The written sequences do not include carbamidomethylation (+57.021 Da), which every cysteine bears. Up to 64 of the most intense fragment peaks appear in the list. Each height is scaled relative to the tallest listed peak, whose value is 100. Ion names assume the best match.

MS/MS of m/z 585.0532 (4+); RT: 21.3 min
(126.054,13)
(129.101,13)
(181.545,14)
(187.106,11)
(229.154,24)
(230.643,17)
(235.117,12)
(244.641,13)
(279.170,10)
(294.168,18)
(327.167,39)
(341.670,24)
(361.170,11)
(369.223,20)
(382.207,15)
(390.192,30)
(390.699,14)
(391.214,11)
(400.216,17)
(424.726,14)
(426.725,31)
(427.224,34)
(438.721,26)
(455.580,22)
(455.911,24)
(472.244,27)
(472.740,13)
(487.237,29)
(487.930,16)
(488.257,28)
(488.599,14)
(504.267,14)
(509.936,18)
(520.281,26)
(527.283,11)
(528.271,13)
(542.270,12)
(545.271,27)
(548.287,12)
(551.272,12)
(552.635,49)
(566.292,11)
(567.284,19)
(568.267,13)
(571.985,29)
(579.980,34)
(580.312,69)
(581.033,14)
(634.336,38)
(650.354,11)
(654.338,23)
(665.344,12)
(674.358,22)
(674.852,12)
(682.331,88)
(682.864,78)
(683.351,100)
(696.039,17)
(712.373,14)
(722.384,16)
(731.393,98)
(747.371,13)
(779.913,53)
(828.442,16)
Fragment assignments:
- 369.223: y3
- 634.336: y10^2
- 682.864: y11^2
- 455.580: y11^3
- 731.393: y12^2
- 487.930: y12^3
- 779.913: y13^2
- 520.281: y13^3
- 828.442: y14^2
- 552.635: y14^3
- 650.354: y16^3
- 696.039: y17^3
- 545.271: b5
- 682.331: b6
- 341.670: b6^2
- 390.192: b7^2
- 438.721: b8^2
- 674.358: y11-17^2
- 654.338: a6
- 294.168: int HR
- 455.911: y11^3 iso1
First choice: GGHHRHPPPPPFQNQQRPPR - 90%
Molecular formula: C103H153N39O25
Calculated monoisotopic mass: 2336.1900 Da
Error: -2.7 ppm
Matched intensity: 45%
Bond coverage: 9 of 19

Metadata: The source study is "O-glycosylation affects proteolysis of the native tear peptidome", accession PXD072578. The origin of the sample is Homo sapiens. Experimental condition: material: tear fluid; extract: endogenous peptides (10 kDa filtrate). Protease treatment was omitted before the peptides were measured. Acquisition: HCD on Orbitrap Eclipse.